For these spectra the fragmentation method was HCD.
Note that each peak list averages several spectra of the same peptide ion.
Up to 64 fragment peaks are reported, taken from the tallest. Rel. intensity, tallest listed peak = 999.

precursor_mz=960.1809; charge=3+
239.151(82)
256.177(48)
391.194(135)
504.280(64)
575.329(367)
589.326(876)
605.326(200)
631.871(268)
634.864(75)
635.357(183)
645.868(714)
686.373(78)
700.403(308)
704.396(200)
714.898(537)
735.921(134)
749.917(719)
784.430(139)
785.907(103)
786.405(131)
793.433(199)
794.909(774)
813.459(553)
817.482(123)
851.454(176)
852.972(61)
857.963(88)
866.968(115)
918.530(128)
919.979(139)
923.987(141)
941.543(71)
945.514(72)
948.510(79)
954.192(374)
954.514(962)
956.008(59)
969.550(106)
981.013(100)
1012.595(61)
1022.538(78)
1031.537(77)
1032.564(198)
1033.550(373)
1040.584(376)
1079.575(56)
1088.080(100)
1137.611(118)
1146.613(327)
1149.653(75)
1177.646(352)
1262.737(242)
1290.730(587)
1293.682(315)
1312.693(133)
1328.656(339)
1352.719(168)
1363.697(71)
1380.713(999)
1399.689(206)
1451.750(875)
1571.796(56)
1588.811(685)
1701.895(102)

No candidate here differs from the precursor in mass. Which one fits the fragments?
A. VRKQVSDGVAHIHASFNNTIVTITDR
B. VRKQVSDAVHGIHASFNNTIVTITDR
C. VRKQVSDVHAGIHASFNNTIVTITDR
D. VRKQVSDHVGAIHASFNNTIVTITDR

Candidate A: VRKQVSDGVAHIHASFNNTIVTITDR.

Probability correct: 99%
Peak labels:
391.194: y3+
504.280: y4+
605.326: y5+
704.396: y6+
817.482: y7+
918.530: y8+
1032.564: y9+
1146.613: y10+
1293.682: y11+
1380.713: y12+
1451.750: y13+
1588.811: y14+
794.909: y14++
1701.895: y15+
851.454: y15++
919.979: y16++
1033.550: y19++
256.177: b2+
813.459: b7+
969.550: b9+
1040.584: b10+
1177.646: b11+
589.326: b11++
1290.730: b12+
645.868: b12++
749.917: b14++
793.433: b15++
866.968: b16++
923.987: b17++
981.013: b18++
1031.537: b19++
1088.080: b20++
1137.611: b21++
1352.719: b25++
1363.697: y12-NH3+
1571.796: y14-NH3+
785.907: y14-H2O++
239.151: b2-NH3+
784.430: b15-H2O++
857.963: b16-H2O++
941.543: a9+
1012.595: a10+
1149.653: a11+
1262.737: a12+
954.514: p-NH3+++
786.405: y14-H2O++ isotope